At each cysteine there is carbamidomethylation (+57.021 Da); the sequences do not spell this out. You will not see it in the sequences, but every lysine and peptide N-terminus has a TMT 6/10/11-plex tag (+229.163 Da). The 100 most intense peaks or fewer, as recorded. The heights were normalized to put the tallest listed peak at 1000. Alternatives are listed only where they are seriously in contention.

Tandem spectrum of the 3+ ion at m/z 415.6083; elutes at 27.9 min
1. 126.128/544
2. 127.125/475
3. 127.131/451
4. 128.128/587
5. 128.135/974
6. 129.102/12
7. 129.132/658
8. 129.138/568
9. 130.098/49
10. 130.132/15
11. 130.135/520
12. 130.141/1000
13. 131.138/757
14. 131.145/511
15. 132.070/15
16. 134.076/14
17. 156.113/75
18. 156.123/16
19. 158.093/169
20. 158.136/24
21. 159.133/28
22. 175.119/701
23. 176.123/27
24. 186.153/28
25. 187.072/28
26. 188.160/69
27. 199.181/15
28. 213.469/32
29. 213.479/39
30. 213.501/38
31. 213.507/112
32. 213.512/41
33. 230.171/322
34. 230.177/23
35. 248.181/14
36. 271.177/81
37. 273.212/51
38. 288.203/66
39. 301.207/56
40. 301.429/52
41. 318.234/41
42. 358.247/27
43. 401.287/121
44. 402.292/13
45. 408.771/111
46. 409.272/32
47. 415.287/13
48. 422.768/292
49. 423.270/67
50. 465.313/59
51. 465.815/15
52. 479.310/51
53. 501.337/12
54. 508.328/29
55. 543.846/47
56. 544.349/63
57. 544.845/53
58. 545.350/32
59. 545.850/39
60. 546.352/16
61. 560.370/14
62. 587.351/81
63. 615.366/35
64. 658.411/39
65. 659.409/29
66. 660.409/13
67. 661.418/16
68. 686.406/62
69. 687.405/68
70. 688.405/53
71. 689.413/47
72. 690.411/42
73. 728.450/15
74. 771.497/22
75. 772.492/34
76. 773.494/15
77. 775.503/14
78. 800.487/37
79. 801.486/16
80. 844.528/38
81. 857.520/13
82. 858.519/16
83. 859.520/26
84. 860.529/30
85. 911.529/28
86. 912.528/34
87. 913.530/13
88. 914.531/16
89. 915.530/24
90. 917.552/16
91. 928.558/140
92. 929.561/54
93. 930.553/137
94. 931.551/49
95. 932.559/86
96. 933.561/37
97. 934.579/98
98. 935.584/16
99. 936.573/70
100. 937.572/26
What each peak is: 130.141 = reporter ion, 128.135 = reporter ion, 131.138 = reporter ion, 175.119 = y1, 129.132 = reporter ion, 128.128 = reporter ion, 129.138 = reporter ion, 126.128 = reporter ion, 130.135 = reporter ion, 131.145 = reporter ion, 127.125 = reporter ion, 127.131 = reporter ion, 230.171 = cleaved tag, 422.768 = b4^2, 158.093 = y1-NH3, 401.287 = y3, 587.351 = y5, 271.177 = y2-NH3, 423.270 = b4^2 iso1, 288.203 = y2, 301.207 = b1, 273.212 = a1, 479.310 = b5^2, 844.528 = b4, 176.123 = y1 iso1, 358.247 = b3^2, 130.132 = reporter ion, 402.292 = y3 iso1
Best hit: AKGEILR, 98%
Modifications: only the fixed ones | Molecular formula: C50[13C]8H103N13[15N]2O14 | Monoisotopic mass: 1243.8018 Da | Precursor error: +1.0 ppm | Intensity explained: 77% | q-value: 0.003 | From protein: WD repeat-containing protein 7 (Wdr7, Q920I9) | Residues: 1301-1307 | Measured neutral mass: 1243.803 Da

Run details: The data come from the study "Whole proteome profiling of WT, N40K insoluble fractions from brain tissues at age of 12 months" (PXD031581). The sample was obtained from Mus musculus. The sample: run type: fraction series; material: hippocampus; time: 12 months of age; extract: RIPA-insoluble fraction (8 M urea, 2% SDS); tmt mix: wild type and N40K transgenic; fraction: 15. Digestion protease: trypsin. Acquired on Q Exactive HF with HCD.